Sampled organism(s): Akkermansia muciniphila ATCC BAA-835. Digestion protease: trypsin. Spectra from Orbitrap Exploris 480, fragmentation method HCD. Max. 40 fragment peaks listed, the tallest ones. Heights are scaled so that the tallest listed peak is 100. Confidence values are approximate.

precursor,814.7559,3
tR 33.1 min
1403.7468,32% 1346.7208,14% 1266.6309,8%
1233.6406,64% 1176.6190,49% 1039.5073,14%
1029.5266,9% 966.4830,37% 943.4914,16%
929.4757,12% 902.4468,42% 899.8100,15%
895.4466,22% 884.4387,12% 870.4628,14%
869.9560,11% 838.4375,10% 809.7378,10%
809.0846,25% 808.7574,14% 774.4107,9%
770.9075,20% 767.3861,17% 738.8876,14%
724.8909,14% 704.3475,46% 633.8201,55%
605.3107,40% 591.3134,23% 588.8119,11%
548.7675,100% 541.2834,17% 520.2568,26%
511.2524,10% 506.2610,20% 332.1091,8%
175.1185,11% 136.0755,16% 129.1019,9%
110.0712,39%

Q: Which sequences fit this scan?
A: RNGNVYPTHGLGPIAQYMNLAR
Confidence: very high, 99%

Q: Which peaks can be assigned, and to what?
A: y1 175.1185, y6 767.3861, y7 895.4466, y8 966.4830, y10 1176.6190, y10^2 588.8119, y11 1233.6406, y12 1346.7208, y13 1403.7468, y14^2 770.9075, y16^2 869.9560, b5 541.2834, b6 704.3475, b8 902.4468, b9 1039.5073, b9^2 520.2568, b10^2 548.7675, b11^2 605.3107, b12 1266.6309, b12^2 633.8201, b14^2 738.8876, b15^2 774.4107, b16^2 838.4375, b8-H2O 884.4387, b9-H2O^2 511.2524, precursor-H2O^3 808.7574, precursor-NH3^3 809.0846, imm(H) 110.0712, imm(Y) 136.0755, y16^2 M+1 870.4628

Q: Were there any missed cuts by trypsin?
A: 1 (after R1).

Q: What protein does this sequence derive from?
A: Glycosyl hydrolase family 109 protein 1 (Amuc_0017, B2UL75), residues 259 to 280.

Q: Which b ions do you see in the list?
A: b5, b6, b8, b9, b10, b11, b12, b14, b15 and b16.

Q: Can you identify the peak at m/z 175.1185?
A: The identity of the m/z 175.1185 peak is y1: the last residue (R), charge 1+.